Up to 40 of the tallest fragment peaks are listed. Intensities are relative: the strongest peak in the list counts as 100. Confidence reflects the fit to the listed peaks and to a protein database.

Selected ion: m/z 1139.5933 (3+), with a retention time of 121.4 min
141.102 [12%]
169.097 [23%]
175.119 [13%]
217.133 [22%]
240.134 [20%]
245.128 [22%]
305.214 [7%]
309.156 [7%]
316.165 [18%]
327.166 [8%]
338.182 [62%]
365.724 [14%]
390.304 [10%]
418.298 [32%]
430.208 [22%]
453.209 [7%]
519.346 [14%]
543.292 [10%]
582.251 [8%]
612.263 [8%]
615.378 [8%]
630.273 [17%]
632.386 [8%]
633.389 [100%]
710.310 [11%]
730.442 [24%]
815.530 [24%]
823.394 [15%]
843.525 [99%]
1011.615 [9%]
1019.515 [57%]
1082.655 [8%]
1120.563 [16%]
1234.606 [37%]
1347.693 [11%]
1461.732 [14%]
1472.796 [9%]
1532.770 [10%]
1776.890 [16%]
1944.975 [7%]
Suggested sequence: [TMTpro]-ITNPLPAASSTDPAPFANINTPVLQEDYR - 99%
Monoisotopic mass: 3415.7584 Da | Mass error: -0.1 ppm | Bonds covered: 21 of 28 | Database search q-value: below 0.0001 | Protein: Isoform 10 of Sorbin and SH3 domain-containing protein 2 (SORBS2, O94875-10) | Protein positions: 27-55 | Taxon: Homo sapiens | Measured neutral mass: 3415.758 Da | Order taken from the database: P6-A7, S9-D12, P13-A14, P15-F16, P22-V23
Labelled peaks:
internal-PA-CO	141.102
internal-PA	169.097
y1	175.119
internal-PF-CO	217.133
internal-PAA	240.134
internal-PF	245.128
tag ion	305.214
internal-APF	316.165
internal-PAAS	327.166
y2	338.182
a1	390.304
b1	418.298
internal-PFAN	430.208
y3	453.209
b2	519.346
internal-PFANI	543.292
y4	582.251
b3-H2O	615.378
b3	633.389
y5	710.310
b4	730.442
a5	815.530
y6	823.394
b5	843.525
b7	1011.615
y8	1019.515
b8	1082.655
y9	1120.563
y10	1234.606
y11	1347.693
y12	1461.732
b12	1472.796
y13	1532.770
y15	1776.890
y17	1944.975

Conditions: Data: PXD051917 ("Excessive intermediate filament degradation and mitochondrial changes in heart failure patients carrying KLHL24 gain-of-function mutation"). The sample derives from Homo sapiens. The peptides come from proteins digested with trypsin. Fragmentation: HCD; instrument: Orbitrap Exploris 480.